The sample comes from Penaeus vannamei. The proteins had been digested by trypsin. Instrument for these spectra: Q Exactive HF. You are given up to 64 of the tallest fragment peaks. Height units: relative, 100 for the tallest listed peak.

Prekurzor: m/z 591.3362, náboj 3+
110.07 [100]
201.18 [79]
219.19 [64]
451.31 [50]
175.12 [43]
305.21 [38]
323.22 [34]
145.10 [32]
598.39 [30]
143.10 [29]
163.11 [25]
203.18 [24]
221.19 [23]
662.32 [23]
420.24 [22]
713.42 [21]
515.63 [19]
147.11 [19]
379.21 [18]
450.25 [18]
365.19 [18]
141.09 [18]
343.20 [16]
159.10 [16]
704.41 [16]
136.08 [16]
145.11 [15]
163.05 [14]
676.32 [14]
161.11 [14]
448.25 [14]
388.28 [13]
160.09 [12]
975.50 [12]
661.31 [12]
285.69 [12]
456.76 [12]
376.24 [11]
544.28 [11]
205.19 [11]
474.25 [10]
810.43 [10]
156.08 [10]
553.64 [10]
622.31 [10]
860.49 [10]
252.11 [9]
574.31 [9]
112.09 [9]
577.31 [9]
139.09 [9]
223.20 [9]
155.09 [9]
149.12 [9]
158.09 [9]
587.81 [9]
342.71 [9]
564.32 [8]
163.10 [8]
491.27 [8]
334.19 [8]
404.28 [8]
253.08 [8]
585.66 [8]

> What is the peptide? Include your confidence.
LNHK(+304.21)DFDFK(+304.21)
Reliability: near certain, 99%

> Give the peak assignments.
immonium H 110.07
y(1) 451.31
cleaved tag 305.21
y(2) 598.39
y(3) 713.42
y(7)^3+ 515.63
b(3) 365.19
y(6)^2+ 704.41
b(5)-NH3^2+ 448.25
y(5) 975.50
b(5)^2+ 456.76
int(K(+304.21)DFD) 810.43
y(8)^3+ 553.64
y(4) 860.49
b(7)^2+ 587.81
prec-NH3^3+ 585.66